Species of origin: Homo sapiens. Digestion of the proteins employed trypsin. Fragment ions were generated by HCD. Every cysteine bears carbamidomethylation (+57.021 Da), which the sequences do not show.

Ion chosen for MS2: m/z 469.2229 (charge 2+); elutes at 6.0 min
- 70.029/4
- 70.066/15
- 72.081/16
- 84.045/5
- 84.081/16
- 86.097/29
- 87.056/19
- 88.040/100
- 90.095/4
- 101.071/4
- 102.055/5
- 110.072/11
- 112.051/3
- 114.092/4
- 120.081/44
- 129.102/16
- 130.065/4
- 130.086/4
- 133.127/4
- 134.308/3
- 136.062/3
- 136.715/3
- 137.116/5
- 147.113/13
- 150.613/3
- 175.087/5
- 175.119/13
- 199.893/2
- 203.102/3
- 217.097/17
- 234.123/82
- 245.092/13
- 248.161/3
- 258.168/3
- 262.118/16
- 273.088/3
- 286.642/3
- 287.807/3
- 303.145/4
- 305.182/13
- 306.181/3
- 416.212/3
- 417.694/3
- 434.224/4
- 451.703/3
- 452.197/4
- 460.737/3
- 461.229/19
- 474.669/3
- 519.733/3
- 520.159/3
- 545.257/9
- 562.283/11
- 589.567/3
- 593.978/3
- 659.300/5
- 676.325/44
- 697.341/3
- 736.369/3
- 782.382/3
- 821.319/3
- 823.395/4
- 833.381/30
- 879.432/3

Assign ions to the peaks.
* 147.11 = y1
* 248.16 = y2
* 305.18 = y3
* 434.22 = y4
* 562.28 = y5
* 676.33 = y6
* 823.40 = y7
* 262.12 = b2
* 129.10 = y1-H2O
* 130.09 = y1-NH3
* 416.21 = y4-H2O
* 545.26 = y5-NH3
* 659.30 = y6-NH3
* 245.09 = b2-NH3
* 87.06 = a1
* 234.12 = a2
* 84.05 = imm(E-H2O)
* 84.08 = imm(K-NH3)
* 101.07 = imm(Q)
* 102.06 = imm(E)
* 120.08 = imm(F)

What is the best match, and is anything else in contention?
NFNQEGTK
Match confidence: 99%
Next best: none

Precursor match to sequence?
The error is +1.2 ppm, given a calculated m/z of 469.2223.

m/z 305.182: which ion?
m/z 305.182: y3, the last 3 residues (GTK), charge 1+.

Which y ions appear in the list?
y1, y2, y3, y4, y5, y6 and y7.